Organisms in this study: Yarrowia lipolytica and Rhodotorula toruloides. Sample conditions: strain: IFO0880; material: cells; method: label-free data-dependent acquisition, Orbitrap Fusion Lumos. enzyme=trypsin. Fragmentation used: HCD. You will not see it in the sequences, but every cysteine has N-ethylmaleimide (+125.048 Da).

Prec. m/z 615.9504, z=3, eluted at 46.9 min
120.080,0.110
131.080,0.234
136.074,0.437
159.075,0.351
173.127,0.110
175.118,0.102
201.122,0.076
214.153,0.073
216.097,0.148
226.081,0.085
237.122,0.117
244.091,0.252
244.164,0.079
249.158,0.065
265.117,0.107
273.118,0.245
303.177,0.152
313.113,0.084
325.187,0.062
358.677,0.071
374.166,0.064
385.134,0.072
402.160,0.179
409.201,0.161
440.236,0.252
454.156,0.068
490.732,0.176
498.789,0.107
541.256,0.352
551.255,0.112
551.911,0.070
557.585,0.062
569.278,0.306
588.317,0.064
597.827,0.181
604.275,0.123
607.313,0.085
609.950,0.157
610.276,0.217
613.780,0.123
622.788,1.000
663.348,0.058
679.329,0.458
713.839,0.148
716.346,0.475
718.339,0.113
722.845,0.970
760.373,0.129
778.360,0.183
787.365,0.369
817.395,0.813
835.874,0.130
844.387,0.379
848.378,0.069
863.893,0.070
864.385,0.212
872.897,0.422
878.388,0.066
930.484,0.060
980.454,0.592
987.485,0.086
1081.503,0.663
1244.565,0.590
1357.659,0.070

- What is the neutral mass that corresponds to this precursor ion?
  With 1.00728 as the proton mass, (m/z − 1.00728) × 3 = 1844.829 Da.

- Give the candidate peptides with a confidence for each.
  TGNESIYTYTFEHQR
Estimated probability: 99%
Not ruled out: none in contention

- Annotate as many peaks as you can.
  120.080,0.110 imm F
131.080,0.234 a2
136.074,0.437 imm Y
159.075,0.351 b2
173.127,0.110 internal-SI-CO
175.118,0.102 y1
201.122,0.076 internal-SI
214.153,0.073 ?
216.097,0.148 internal-NE-CO
226.081,0.085 internal-NE-H2O
237.122,0.117 internal-YT-CO
244.091,0.252 internal-NE
244.164,0.079 ?
249.158,0.065 ?
265.117,0.107 internal-YT
273.118,0.245 b3
303.177,0.152 y2
313.113,0.084 ?
325.187,0.062 ?
358.677,0.071 y5++
374.166,0.064 a4
385.134,0.072 b4-NH3
402.160,0.179 b4
409.201,0.161 y6++
440.236,0.252 y3
454.156,0.068 ?
490.732,0.176 y7++
498.789,0.107 ?
541.256,0.352 y8++
551.255,0.112 ?
551.911,0.070 ?
557.585,0.062 ?
569.278,0.306 y4
588.317,0.064 ?
597.827,0.181 ?
604.275,0.123 ?
607.313,0.085 ?
609.950,0.157 precursor-H2O+++
610.276,0.217 precursor-NH3+++
613.780,0.123 y9-H2O++
622.788,1.000 y9++
663.348,0.058 ?
679.329,0.458 y10++
713.839,0.148 y11-H2O++
716.346,0.475 y5
718.339,0.113 ?
722.845,0.970 y11++
760.373,0.129 ?
778.360,0.183 y12-H2O++
787.365,0.369 y12++
817.395,0.813 y6
835.874,0.130 y13-NH3++
844.387,0.379 y13++
848.378,0.069 b8-H2O
863.893,0.070 y14-H2O++
864.385,0.212 y14-NH3++
872.897,0.422 y14++
878.388,0.066 ?
930.484,0.060 ?
980.454,0.592 y7
987.485,0.086 ?
1081.503,0.663 y8
1244.565,0.590 y9
1357.659,0.070 y10

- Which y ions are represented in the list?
  y1, y2, y3, y4, y5, y6, y7, y8, y9, y10, y11, y12, y13 and y14.

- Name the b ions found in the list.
  b2, b3 and b4.

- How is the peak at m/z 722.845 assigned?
  The peak at m/z 722.845 is the ion y11++, which here means the last 11 residues (SIYTYTFEHQR), charge 2+.

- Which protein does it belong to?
  NEDD8-activating enzyme E1 catalytic subunit (FGENESH: predicted gene_1.513, A0A0K3C7L6, Rhodotorula toruloides), residues 313 to 327; number of other genes with the same peptide: 2.